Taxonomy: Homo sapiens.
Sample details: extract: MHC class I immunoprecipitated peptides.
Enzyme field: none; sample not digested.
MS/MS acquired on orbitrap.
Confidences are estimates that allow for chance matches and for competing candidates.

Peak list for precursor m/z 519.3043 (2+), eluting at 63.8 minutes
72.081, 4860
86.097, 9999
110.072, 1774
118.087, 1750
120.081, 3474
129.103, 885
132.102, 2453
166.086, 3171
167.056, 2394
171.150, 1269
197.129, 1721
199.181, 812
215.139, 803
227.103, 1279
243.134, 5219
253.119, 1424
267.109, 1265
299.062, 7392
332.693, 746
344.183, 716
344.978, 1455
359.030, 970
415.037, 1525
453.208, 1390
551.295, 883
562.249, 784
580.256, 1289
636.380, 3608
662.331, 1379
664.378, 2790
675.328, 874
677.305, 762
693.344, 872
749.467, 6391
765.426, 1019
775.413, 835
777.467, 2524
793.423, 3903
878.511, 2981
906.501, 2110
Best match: HEKGVLLEI (confidence 0.98)
Matched intensity: 52% | Cleavages seen: 5 of 8 | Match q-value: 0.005 | Source protein: Ras GTPase-activating-like protein IQGAP1 (IQGAP1, P46940) | Measured neutral mass: 1036.594 Da
Peaks accounted for: y1 (132.102); b2 (267.109); b5 (551.295); b6 (664.378); b6^2+ (332.693); b7 (777.467); b8 (906.501); y2-H2O (243.134); a6 (636.380); a7 (749.467); a8 (878.511); Imm-V (72.081); Imm-L/I (86.097); Imm-H (110.072)